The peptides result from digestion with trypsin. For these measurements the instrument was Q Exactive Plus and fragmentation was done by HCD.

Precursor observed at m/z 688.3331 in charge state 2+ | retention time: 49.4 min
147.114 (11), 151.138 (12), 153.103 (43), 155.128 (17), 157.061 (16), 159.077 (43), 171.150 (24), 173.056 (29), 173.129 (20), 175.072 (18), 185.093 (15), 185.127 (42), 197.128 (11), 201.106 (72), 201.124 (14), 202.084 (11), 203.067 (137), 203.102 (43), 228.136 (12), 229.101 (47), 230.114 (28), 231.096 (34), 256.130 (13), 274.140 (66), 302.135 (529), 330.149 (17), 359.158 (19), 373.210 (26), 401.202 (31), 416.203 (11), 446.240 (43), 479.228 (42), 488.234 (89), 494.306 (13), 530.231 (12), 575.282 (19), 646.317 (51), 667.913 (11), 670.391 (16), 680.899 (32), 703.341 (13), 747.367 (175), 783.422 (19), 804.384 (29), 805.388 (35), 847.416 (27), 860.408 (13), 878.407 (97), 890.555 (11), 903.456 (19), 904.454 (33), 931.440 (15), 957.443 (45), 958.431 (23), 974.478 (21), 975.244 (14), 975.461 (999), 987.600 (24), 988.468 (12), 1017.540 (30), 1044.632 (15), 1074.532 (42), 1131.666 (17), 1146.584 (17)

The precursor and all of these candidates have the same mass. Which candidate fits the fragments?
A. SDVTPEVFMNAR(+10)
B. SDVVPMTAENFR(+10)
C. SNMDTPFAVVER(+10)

B, which is SDVVPMTAENFR(+10). b and y ions with a match: 4 for A, 12 for B and 2 for C.

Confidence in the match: almost certain, 99%
Ions assigned:
a2 175.072
y1 185.127
int. VP 197.128
int. PM-CO 201.106
b2 203.067
int. PM 229.101
a3 274.140
b3 302.135
int. PMT 330.149
a4 373.210
b4 401.202
y3 446.240
y8-H2O^2 479.228
y8^2 488.234
int. PMTAE 530.231
y4 575.282
y5 646.317
y6 747.367
y7 878.407
y8-H2O 957.443
y8-NH3 958.431
y8 975.461
y9 1074.532